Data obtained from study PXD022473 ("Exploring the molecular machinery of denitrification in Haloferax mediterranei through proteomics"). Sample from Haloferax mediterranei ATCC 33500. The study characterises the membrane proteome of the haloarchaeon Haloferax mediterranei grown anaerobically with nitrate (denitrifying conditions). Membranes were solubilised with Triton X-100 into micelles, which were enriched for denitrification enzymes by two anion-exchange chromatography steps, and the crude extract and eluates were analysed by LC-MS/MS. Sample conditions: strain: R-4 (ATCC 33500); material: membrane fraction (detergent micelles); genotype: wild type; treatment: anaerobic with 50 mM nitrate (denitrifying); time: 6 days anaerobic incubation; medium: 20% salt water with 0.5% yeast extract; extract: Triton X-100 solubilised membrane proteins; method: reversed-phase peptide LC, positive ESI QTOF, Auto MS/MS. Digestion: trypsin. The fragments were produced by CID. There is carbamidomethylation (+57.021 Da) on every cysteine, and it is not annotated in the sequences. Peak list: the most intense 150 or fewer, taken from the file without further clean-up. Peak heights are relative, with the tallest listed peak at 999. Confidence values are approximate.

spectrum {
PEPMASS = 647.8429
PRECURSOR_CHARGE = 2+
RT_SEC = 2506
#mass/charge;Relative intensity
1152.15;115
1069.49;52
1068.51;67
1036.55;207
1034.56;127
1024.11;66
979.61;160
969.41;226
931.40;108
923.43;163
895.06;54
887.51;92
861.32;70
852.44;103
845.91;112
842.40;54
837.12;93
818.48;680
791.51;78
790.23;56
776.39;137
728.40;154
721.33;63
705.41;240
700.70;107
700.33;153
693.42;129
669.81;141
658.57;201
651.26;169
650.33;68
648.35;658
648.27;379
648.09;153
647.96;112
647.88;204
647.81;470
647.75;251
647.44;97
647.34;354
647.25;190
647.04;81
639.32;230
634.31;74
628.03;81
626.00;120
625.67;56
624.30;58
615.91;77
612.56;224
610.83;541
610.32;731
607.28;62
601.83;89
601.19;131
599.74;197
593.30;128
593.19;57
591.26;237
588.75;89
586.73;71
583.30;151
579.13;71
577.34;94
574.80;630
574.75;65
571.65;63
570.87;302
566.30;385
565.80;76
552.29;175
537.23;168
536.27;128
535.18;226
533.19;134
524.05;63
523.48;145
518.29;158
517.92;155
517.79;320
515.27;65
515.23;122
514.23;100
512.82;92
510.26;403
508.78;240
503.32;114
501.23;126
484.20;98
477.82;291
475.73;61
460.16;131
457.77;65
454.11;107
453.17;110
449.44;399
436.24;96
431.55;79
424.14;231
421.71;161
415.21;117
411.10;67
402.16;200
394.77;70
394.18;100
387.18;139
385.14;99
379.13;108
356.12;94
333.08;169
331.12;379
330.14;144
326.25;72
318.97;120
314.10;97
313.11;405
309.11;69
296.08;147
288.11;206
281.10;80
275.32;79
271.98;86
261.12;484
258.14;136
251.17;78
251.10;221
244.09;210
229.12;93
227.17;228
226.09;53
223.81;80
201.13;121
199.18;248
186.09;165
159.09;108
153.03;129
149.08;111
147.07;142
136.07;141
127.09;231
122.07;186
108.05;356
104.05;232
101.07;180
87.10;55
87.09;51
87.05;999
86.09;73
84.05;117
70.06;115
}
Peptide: LLVGHGAGISENAG
How sure: 0.99
Alternatives: none found
Monoisotopic mass: 1293.6677 Da; Mass error: +2.7 ppm; Explained intensity: 28%; Neutral mass: 1293.671 Da; Cleavage: one end was not made by the enzyme; Order taken from the database: G4-G6, A7-G8, S10-E11
Interpreted peaks:
84.05: immonium E-H2O
86.09: immonium L/I
87.05: immonium N
147.07: y2
186.09: GAG internal
199.18: a2
227.17: b2
244.09: y3-NH3
261.12: y3
326.25: b3
460.16: y5-NH3
508.78: b11-H2O(2+)
517.79: b11(2+)
518.29: b11(2+) M+1
565.80: b12-H2O(2+)
566.30: b12-NH3(2+)
574.80: b12(2+)
577.34: b6
610.32: b13(2+)
639.32: p-NH3(2+)
700.33: y8-H2O
705.41: b8
818.48: b9
887.51: b10-H2O
1034.56: b11
1068.51: y12